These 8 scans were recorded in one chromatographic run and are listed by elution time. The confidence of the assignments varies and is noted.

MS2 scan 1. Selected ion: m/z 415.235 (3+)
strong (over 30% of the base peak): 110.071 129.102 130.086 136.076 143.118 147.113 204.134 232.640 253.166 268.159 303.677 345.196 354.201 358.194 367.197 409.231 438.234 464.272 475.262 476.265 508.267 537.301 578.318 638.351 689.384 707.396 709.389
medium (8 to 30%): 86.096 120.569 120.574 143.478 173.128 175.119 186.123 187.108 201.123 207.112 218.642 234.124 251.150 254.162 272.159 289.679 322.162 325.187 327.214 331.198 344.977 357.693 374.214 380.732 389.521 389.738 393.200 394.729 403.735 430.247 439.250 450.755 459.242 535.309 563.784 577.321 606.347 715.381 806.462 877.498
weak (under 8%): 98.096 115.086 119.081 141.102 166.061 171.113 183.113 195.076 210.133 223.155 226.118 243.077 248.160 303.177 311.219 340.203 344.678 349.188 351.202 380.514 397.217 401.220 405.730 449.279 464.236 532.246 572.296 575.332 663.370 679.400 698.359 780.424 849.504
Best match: [Carbamidomethyl]-IRHAATVAYGK - 85%
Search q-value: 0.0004 | Source protein: Condensin complex subunit 1 (dpy-28, Q9U2M1)
Peak annotations: y1 at 147.113 | y2 at 204.134 | y3 at 367.197 | y4 at 438.234 | y5 at 537.301 | y6 at 638.351 | y7 at 709.389 | y8 at 780.424 | y9²⁺ at 459.242 | b1 at 171.113 | b2 at 327.214 | b3 at 464.272 | b3²⁺ at 232.640 | b4 at 535.309 | b4²⁺ at 268.159 | b5 at 606.347 | b5²⁺ at 303.677 | b6 at 707.396 | b6²⁺ at 354.201 | b7 at 806.462 | b7²⁺ at 403.735 | b8 at 877.498 | b8²⁺ at 439.250 | y1-H2O at 129.102 | y1-NH3 at 130.086 | y2-H2O at 186.123 | y2-NH3 at 187.108 | y3-H2O at 349.188 | b6-H2O at 689.384 | b6-H2O²⁺ at 345.196 | b7-H2O²⁺ at 394.729 | b8-H2O²⁺ at 430.247 | a1 at 143.118 | a6 at 679.400 | a8 at 849.504 | precursor-H2O³⁺ at 409.231 | TV-CO internal at 173.128 | TV-H2O internal at 183.113 | TV internal at 201.123 | ATV internal at 272.159 | immonium L/I at 86.096 | immonium H at 110.071 | immonium Y at 136.076

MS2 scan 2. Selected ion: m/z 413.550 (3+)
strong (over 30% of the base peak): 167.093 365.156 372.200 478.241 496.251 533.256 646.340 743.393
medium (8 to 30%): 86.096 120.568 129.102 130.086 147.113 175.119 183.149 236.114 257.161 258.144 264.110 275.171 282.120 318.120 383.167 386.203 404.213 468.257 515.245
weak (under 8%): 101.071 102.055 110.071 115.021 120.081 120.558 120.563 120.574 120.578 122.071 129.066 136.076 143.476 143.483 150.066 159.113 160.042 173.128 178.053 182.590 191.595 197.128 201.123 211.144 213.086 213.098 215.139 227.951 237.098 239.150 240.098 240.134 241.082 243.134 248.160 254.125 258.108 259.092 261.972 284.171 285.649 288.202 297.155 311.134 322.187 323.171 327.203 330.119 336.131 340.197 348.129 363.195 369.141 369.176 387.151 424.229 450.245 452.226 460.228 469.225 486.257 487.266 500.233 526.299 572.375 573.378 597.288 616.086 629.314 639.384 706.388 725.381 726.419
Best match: [Carbamidomethyl]-HSTLPLEEQK - 60%; else H[Carbamidomethyl]STLPLEEQK - 10%
The doubt is over which residue is modified.
Peak annotations for the leading candidate: y1 at 147.113 | y2 at 275.171 | y3 at 404.213 | y4 at 533.256 | y5 at 646.340 | y6 at 743.393 | y6²⁺ at 372.200 | b2 at 282.120 | b3 at 383.167 | b4 at 496.251 | b5²⁺ at 297.155 | b6 at 706.388 | y1-H2O at 129.102 | y1-NH3 at 130.086 | y2-H2O at 257.161 | y2-NH3 at 258.144 | y3-H2O at 386.203 | y4-H2O at 515.245 | y5-NH3 at 629.314 | y6-H2O at 725.381 | y6-H2O²⁺ at 363.195 | b2-H2O at 264.110 | b3-H2O at 365.156 | b4-H2O at 478.241 | a1 at 167.093 | a2 at 254.125 | a4 at 468.257 | LP-CO internal at 183.149 | TL-H2O internal at 197.128 | LP internal at 211.144 | TL internal at 215.139 | EQ-H2O internal at 240.098 | EE-H2O internal at 241.082 | LE internal at 243.134 | EQ internal at 258.108 | EE internal at 259.092 | EEQ-H2O internal at 369.141 | EEQ internal at 387.151 | LEEQ internal at 500.233 | PLEEQ internal at 597.288 | immonium L/I at 86.096 | immonium Q at 101.071 | immonium E at 102.055 | immonium H at 110.071

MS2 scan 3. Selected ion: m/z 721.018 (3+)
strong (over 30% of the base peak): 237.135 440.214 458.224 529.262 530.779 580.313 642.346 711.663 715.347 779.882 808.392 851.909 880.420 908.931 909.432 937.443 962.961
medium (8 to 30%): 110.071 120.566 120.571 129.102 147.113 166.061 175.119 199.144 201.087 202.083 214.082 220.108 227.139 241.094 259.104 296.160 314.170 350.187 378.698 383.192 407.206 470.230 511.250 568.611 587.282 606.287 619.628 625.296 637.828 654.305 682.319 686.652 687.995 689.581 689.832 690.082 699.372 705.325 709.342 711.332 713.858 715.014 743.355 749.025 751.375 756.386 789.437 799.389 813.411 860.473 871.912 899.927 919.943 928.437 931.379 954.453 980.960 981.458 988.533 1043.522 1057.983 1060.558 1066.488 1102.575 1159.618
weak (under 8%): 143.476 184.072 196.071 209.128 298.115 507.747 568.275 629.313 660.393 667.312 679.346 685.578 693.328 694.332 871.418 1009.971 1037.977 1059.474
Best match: VHSEEYE[Carbamidomethyl]KNQAEIEATVK - 15%; else VHSE[Carbamidomethyl]EYEKNQAEIEATVK - 10%; else VHSEE[Carbamidomethyl]YEKNQAEIEATVK - 10%
The doubt is over which residue is modified.
Peak annotations for the leading candidate: y1 at 147.113 | y6 at 660.393 | y7 at 789.437 | y8 at 860.473 | y9 at 988.533 | y10 at 1102.575 | y16²⁺ at 962.961 | y17³⁺ at 687.995 | b2 at 237.135 | b7 at 931.379 | b8 at 1059.474 | y1-H2O at 129.102 | y16-NH3²⁺ at 954.453 | precursor-H2O³⁺ at 715.014 | precursor-NH3³⁺ at 715.347 | immonium H at 110.071

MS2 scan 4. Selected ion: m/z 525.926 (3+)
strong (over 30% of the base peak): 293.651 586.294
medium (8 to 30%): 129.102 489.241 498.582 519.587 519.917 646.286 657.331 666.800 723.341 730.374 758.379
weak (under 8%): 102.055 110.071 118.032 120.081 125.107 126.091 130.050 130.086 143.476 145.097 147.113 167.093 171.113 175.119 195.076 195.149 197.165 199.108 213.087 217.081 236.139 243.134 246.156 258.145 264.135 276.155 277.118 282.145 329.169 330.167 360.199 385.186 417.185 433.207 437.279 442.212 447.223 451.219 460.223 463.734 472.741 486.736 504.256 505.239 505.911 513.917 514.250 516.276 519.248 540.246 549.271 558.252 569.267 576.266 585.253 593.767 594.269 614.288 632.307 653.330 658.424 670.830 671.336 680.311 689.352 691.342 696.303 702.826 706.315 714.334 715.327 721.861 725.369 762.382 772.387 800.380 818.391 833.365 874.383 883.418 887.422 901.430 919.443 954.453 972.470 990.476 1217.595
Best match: [Acetyl]-EKFEIETAPENAR - 90%
Source protein: Chromosome condensation protein dpy-27 (dpy-27, P48996)
Peak annotations: y1 at 175.119 | y2 at 246.156 | y3 at 360.199 | y4 at 489.241 | y5 at 586.294 | y5²⁺ at 293.651 | y6 at 657.331 | y6²⁺ at 329.169 | y7 at 758.379 | y8 at 887.422 | b3 at 447.223 | b4 at 576.266 | b5 at 689.352 | b6 at 818.391 | b7 at 919.443 | b7²⁺ at 460.223 | b8 at 990.476 | y5-NH3 at 569.267 | b2-H2O at 282.145 | b4-H2O at 558.252 | b5-H2O at 671.336 | b6-H2O at 800.380 | b7-H2O at 901.430 | b7-H2O²⁺ at 451.219 | b8-H2O at 972.470 | b8-H2O²⁺ at 486.736 | EI internal at 243.134 | FE internal at 277.118 | FEIE internal at 519.248 | immonium E at 102.055 | immonium F at 120.081

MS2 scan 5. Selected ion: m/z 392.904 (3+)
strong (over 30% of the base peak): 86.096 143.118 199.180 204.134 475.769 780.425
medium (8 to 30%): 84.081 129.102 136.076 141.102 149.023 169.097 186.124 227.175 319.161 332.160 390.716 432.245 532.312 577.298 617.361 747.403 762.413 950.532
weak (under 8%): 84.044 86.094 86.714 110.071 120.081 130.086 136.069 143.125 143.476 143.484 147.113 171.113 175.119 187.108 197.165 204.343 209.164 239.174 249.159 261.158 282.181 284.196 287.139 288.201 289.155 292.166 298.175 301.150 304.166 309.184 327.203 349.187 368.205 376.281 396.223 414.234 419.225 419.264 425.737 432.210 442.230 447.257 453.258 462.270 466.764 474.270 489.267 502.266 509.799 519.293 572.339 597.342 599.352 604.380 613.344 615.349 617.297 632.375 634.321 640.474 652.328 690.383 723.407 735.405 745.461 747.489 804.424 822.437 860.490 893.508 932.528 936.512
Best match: LLGIYK[Carbamidomethyl]IDGK - 90%
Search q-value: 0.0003 | Source protein: Chromosome condensation protein dpy-27 (dpy-27, P48996)
Peak annotations: y1 at 147.113 | y2 at 204.134 | y3 at 319.161 | y4 at 432.245 | y5 at 617.361 | y5²⁺ at 309.184 | y6 at 780.425 | y6²⁺ at 390.716 | y7 at 893.508 | y7²⁺ at 447.257 | y8 at 950.532 | y8²⁺ at 475.769 | y9²⁺ at 532.312 | b2 at 227.175 | b3 at 284.196 | b6 at 745.461 | y1-H2O at 129.102 | y1-NH3 at 130.086 | y2-H2O at 186.124 | y2-NH3 at 187.108 | y3-H2O at 301.150 | y4-H2O at 414.234 | y5-H2O at 599.352 | y6-H2O at 762.413 | y8-H2O²⁺ at 466.764 | b2-H2O at 209.164 | a2 at 199.180 | LG-CO internal at 143.118 | LG internal at 171.113 | YK[Carbamidomethyl] internal at 349.187 | IYK[Carbamidomethyl] internal at 462.270 | GIYK[Carbamidomethyl] internal at 519.293 | YK[Carbamidomethyl]ID internal at 577.298 | immonium K-NH3 at 84.081 | immonium L/I at 86.096 | immonium Y at 136.076

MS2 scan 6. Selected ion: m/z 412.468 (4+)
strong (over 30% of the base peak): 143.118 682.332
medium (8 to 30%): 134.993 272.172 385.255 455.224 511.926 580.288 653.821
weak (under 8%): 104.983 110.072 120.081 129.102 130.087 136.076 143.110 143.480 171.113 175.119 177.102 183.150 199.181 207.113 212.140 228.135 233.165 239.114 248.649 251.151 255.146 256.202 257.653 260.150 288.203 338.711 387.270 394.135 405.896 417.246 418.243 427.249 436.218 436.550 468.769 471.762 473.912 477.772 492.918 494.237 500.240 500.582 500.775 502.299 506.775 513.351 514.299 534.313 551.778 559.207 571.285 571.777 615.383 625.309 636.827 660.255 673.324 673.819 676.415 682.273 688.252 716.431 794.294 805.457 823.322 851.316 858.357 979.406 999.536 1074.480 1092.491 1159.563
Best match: IGIGFC[Carbamidomethyl]H[Carbamidomethyl]EYKLPR - 60%; else [Carbamidomethyl]-IGIGFC[Carbamidomethyl]HEYKLPR - 10%
The doubt is over which residue is modified.
Peak annotations for the leading candidate: y1 at 175.119 | y2 at 272.172 | y3 at 385.255 | y4 at 513.351 | y5 at 676.415 | y5²⁺ at 338.711 | y6 at 805.457 | y7 at 999.536 | y8 at 1159.563 | y8²⁺ at 580.288 | y9²⁺ at 653.821 | y9³⁺ at 436.218 | y10²⁺ at 682.332 | y10³⁺ at 455.224 | y11³⁺ at 492.918 | y12³⁺ at 511.926 | b2 at 171.113 | y2-NH3 at 255.146 | y8-H2O²⁺ at 571.285 | y8-NH3²⁺ at 571.777 | y10-H2O²⁺ at 673.324 | y10-NH3²⁺ at 673.819 | a2 at 143.118 | a3 at 256.202 | GIG internal at 228.135 | YKLP internal at 502.299 | GFC[Carbamidomethyl]H[Carbamidomethyl] internal at 559.207 | immonium H at 110.072 | immonium F at 120.081 | immonium Y at 136.076 | y9³⁺ 13C at 436.550

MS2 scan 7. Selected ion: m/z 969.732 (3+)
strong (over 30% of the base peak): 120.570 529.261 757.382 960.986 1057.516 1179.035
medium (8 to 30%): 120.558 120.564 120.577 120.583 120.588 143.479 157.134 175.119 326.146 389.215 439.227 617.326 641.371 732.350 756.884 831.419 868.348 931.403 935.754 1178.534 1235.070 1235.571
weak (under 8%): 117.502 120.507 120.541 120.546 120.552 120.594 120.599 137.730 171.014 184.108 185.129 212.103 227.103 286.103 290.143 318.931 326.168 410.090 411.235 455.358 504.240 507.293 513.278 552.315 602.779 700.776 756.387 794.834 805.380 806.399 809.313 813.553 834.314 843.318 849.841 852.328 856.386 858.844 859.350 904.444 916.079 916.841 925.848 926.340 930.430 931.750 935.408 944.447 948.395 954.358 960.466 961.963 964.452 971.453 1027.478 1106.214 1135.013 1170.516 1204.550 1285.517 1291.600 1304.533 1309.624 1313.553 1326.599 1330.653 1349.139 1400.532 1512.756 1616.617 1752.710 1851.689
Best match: ALT[Phospho]SDDDRPYADTDSM[Oxidation]PEVDLDVDR - 55%; else ALTS[Phospho]DDDRPYADTDSM[Oxidation]PEVDLDVDR - 45%
The doubt is over which residue is modified.
Source protein: Chromosome condensation protein dpy-27 (dpy-27, P48996)
Peak annotations for the leading candidate: y1 at 175.119 | y2 at 290.143 | y3 at 389.215 | y4 at 504.240 | y5 at 617.326 | y6 at 732.350 | y7 at 831.419 | y8 at 960.466 | y9 at 1057.516 | y9²⁺ at 529.261 | y10 at 1204.550 | y10²⁺ at 602.779 | y11 at 1291.600 | y20²⁺ at 1170.516 | b2 at 185.129 | b8 at 954.358 | b11 at 1285.517 | b12 at 1400.532 | b12²⁺ at 700.776 | b14 at 1616.617 | b15²⁺ at 852.328 | b16²⁺ at 925.848 | b8-H3PO4 at 856.386 | b15-H2O²⁺ at 843.318 | b16-H3PO4 at 1752.710 | b16-H2O²⁺ at 916.841 | a2 at 157.134

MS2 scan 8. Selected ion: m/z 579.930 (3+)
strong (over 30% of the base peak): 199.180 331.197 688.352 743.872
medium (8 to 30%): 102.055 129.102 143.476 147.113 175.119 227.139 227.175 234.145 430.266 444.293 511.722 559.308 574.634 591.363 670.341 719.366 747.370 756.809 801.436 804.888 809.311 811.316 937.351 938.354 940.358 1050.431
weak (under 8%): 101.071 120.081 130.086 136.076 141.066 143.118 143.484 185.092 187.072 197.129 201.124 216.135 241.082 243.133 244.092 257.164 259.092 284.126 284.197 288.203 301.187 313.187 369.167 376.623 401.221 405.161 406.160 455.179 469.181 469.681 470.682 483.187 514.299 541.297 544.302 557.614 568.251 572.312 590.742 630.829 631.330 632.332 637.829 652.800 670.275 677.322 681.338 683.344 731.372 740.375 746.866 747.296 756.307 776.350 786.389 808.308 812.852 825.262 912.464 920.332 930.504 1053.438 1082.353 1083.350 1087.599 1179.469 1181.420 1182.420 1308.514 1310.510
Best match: ILGLNEDEIEEVPSK + an iron(III) ion in place of three protons (+52.911 Da) (site open) - 90%
Source protein: Condensin complex subunit capg-1 (capg-1, G5EFJ4)
Peak annotations: y1 at 147.113 | y2 at 234.145 | y3 at 331.197 | y4 at 430.266 | y5 at 559.308 | y6 at 688.352 | y7 at 801.436 | y7²⁺ at 401.221 | y13²⁺ at 756.307 | y14²⁺ at 812.852 | b2 at 227.175 | b3 at 284.197 | b7 at 808.308 | b8 at 937.351 | b9 at 1050.431 | b10 at 1179.469 | b11 at 1308.514 | y1-H2O at 129.102 | y1-NH3 at 130.086 | y2-H2O at 216.135 | y3-H2O at 313.187 | y5-H2O at 541.297 | y6-H2O at 670.341 | y8-H2O at 912.464 | y13-H2O²⁺ at 747.296 | a2 at 199.180 | PS internal at 185.092 | VP internal at 197.129 | EE-H2O internal at 241.082 | EI internal at 243.133 | EE internal at 259.092 | immonium E at 102.055 | y13²⁺ 13C at 756.809

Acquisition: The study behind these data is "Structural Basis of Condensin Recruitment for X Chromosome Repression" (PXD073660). The sample was taken from Caenorhabditis elegans. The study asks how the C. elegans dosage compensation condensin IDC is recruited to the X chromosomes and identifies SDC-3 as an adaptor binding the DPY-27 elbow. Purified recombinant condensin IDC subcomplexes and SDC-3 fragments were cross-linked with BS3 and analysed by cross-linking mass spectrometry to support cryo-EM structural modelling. Experimental condition: treatment: BS3 cross-linking; dose: 0.5 mM BS3; extract: in-gel trypsin digest of cross-linked bands. Digested with trypsin. Spectra were acquired on Orbitrap Ascend.